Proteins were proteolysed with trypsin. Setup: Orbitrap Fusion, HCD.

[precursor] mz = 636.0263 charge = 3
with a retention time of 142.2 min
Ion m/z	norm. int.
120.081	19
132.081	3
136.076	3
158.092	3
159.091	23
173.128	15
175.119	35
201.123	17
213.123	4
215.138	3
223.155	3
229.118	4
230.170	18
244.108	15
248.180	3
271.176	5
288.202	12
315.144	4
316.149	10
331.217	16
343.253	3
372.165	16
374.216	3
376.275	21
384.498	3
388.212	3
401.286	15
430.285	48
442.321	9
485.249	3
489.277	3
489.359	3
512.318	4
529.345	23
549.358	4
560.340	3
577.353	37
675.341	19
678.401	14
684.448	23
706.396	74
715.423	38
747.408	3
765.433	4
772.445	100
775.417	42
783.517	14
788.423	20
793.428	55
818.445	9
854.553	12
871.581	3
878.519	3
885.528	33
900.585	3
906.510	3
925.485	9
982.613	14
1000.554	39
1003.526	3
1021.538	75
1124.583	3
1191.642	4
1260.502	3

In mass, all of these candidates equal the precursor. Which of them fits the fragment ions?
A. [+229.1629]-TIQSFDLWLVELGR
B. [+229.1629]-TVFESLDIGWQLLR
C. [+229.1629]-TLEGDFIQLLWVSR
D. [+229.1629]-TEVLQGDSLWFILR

Option B, [+229.1629]-TVFESLDIGWQLLR.

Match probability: 0.99
Fragment annotation:
- 120.081: imm F
- 158.092: y(1)-NH3
- 159.091: imm W
- 173.128: internal-SL-CO
- 175.119: y(1)
- 201.123: internal-SL
- 229.118: internal-LD
- 230.170: tag ion
- 244.108: internal-GW
- 271.176: y(2)-NH3
- 288.202: y(2)
- 315.144: internal-WQ
- 316.149: internal-SLD
- 331.217: b(1)
- 372.165: internal-GWQ
- 401.286: y(3)
- 430.285: b(2)
- 485.249: internal-IGWQ
- 512.318: y(4)-NH3
- 529.345: y(4)
- 549.358: a(3)
- 577.353: b(3)
- 678.401: a(4)
- 706.396: b(4)
- 715.423: y(5)
- 765.433: a(5)
- 772.445: y(6)
- 775.417: b(5)-H2O
- 788.423: y(13)++
- 793.428: b(5)
- 878.519: a(6)
- 885.528: y(7)
- 906.510: b(6)
- 1000.554: y(8)
- 1003.526: b(7)-H2O
- 1021.538: b(7)
- 1191.642: b(9)